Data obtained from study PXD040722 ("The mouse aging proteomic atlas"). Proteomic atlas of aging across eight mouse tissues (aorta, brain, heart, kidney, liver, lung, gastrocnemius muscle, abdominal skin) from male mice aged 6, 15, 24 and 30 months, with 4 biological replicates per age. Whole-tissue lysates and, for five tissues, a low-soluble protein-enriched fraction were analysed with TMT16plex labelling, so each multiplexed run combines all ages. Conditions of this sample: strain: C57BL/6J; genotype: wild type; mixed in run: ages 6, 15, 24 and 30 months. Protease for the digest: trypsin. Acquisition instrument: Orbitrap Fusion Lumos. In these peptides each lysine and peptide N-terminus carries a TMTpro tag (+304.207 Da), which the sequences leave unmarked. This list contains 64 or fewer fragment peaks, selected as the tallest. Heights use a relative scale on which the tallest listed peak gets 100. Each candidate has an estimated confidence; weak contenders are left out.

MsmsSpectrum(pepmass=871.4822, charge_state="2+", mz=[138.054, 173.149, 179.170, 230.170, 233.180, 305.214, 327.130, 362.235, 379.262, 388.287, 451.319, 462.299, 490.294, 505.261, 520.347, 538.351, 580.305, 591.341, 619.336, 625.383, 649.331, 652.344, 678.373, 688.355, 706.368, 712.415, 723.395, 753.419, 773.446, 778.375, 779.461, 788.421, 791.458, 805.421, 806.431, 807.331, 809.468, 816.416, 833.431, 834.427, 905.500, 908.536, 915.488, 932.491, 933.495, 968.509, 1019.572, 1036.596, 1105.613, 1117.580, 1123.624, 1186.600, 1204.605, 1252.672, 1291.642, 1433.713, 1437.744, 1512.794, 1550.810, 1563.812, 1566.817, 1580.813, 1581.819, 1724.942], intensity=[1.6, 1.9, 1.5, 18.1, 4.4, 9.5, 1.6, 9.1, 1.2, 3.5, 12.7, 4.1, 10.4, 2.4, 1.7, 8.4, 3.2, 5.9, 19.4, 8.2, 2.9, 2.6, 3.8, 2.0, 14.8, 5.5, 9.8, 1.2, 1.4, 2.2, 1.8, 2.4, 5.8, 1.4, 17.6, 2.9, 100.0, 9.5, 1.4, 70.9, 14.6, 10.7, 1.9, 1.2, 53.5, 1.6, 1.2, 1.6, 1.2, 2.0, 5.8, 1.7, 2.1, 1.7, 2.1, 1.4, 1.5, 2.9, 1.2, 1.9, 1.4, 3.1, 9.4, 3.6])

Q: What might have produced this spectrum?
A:
  GQESQVPSSSK [firm]

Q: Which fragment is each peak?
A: y(5) 809.468 | b(5) 834.427 | b(6) 933.495 | b(3) 619.336 | a(5) 806.431 | b(4) 706.368 | a(6) 905.500 | y(1) 451.319 | y(6) 908.536 | b(2) 490.294 | tag ion 305.214 | b(5)-H2O 816.416 | b(1) 362.235 | y(2) 538.351 | y(3) 625.383 | a(3) 591.341 | y(5)-H2O 791.458 | y(8) 1123.624 | y(4) 712.415 | a(2) 462.299 | a(4) 678.373 | b(10) 1291.642 | b(9) 1204.605 | b(4)-H2O 688.355 | b(8) 1117.580 | b(6)-H2O 915.488 | y(9) 1252.672 | b(9)-H2O 1186.600 | y(7) 1036.596 | y(8)-H2O 1105.613 | y(7)-NH3 1019.572

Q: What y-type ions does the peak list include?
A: y1, y2, y3, y4, y5, y6, y7, y8 and y9.

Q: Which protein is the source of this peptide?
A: Protein phosphatase 1 regulatory subunit 12C (Ppp1r12c, Q3UMT1), residues 333 to 343.

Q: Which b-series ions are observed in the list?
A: b1, b2, b3, b4, b5, b6, b8, b9 and b10.

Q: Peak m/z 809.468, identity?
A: m/z 809.468, ion y(5), the last 5 residues (PSSSK), charge 1+.